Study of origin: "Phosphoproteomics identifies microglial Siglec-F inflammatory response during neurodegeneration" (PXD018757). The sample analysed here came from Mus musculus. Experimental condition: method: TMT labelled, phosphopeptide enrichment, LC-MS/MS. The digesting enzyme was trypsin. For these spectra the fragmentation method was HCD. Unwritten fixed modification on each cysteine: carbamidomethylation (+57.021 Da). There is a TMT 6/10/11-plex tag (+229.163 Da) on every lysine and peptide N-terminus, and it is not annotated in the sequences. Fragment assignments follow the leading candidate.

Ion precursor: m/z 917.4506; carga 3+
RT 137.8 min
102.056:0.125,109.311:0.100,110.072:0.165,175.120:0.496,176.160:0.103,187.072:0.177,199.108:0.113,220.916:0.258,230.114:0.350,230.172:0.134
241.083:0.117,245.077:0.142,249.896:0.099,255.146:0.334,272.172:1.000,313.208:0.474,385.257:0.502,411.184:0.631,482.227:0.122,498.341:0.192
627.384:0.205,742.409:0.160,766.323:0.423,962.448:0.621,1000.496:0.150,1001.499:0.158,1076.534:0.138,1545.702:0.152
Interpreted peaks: 102.056 [imm. E]; 175.120 [y1]; 187.072 [int(GE)]; 230.114 [int(TQ)]; 230.172 [whole tag]; 245.077 [int(ED)]; 255.146 [y2-17]; 272.172 [y2]; 385.257 [y3]; 411.184 [b1]; 498.341 [y4]; 627.384 [y5]; 742.409 [y6]; 766.323 [b4]; 962.448 [b6-18]; 1000.496 [y8]; 1001.499 [y8+i]
Candidates: {"T[Phospho]PEELTILGETQEEEDEILPR": "90%"}
Theoretical neutral mass: 2749.3150 Da; Matched intensity: 76%; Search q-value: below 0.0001; Protein match: H(+)/Cl(-) exchange transporter 6 (Clcn6, O35454)